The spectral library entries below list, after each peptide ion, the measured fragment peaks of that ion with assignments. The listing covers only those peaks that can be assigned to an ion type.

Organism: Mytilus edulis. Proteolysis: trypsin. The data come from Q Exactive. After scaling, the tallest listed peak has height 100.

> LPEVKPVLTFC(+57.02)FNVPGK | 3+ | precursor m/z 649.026
147.112   13 <y(1)>
183.148   10 <a(2)>
186.123   5 <y(2)-H2O>
204.134   21 <y(2)>
301.186   100 <y(3)>
326.171   21 <int. PEV>
340.185   6 <b(3)>
422.147   23 <int. C(+57.02)FN>
454.265   10 <int. PEVK>
514.297   5 <y(5)>
521.213   6 <int. C(+57.02)FNV>
661.363   11 <y(6)>
763.467   6 <b(7)>
821.403   22 <y(7)>
968.460   11 <y(8)>
1069.509   11 <y(9)>
1378.726   6 <y(12)>
Chance of being right: 99%

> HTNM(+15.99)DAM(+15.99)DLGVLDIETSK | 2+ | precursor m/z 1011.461
147.112   27 <y(1)>
234.145   54 <y(2)>
239.113   60 <b(2)>
335.191   88 <y(3)>
446.224   25 <y(4)-H2O>
464.234   75 <y(4)>
559.715   26 <b(10)++>
577.314   82 <y(5)>
692.343   75 <y(6)>
805.425   61 <y(7)>
948.310   24 <b(8)>
961.522   100 <y(9)>
1074.604   56 <y(10)>
1118.420   55 <b(10)>
1217.489   28 <b(11)>
Chance of being right: 99%

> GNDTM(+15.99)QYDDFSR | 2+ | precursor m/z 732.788
101.071   11 <imm Q>
120.081   11 <imm F>
136.075   39 <imm Y>
155.044   10 <b(2)-NH3>
172.071   19 <b(2)>
175.118   60 <y(1)>
276.099   12 <int. M(+15.99)Q>
370.132   18 <b(4)-H2O>
409.218   67 <y(3)>
524.242   45 <y(4)>
539.216   12 <y(8)++>
639.269   81 <y(5)>
802.336   100 <y(6)>
913.367   54 <y(7)-NH3>
930.393   91 <y(7)>
1077.439   34 <y(8)>
1178.462   14 <y(9)>
Chance of being right: 99%